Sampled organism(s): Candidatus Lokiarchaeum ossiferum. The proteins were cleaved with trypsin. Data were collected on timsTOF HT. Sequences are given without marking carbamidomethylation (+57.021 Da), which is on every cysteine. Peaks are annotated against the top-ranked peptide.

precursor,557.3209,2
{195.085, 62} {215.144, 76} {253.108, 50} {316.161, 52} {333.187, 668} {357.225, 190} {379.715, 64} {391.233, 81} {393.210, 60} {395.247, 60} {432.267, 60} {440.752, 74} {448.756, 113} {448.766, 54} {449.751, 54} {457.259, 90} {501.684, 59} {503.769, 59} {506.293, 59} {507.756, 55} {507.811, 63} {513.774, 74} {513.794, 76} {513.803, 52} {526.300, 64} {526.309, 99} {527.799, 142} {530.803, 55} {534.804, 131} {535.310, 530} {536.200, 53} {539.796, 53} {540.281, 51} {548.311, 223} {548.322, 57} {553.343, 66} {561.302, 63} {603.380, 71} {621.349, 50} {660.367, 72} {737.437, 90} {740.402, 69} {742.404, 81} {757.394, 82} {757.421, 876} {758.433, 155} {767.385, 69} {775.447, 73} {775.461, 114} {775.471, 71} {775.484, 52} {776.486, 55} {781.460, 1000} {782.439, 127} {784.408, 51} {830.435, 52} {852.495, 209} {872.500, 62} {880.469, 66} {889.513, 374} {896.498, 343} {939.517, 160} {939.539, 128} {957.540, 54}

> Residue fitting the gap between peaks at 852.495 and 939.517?
Gap of 87.022 observed, consistent with residue mass 87.032 for serine (S).

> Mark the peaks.
333.187 y3
561.302 y5
660.367 y6
757.421 y7
457.259 y8²⁺
357.225 b3
553.343 b5
781.460 b7
391.233 b7²⁺
852.495 b8
939.517 b9
316.161 y3-NH3
740.402 y7-NH3
896.498 y8-NH3
448.756 y8-NH3²⁺
548.322 precursor-H2O²⁺

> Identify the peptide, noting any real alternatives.
TVRPVIDASR
Conf.: firm

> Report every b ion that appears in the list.
b3, b5, b7, b8 and b9.

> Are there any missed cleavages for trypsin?
Count: 0.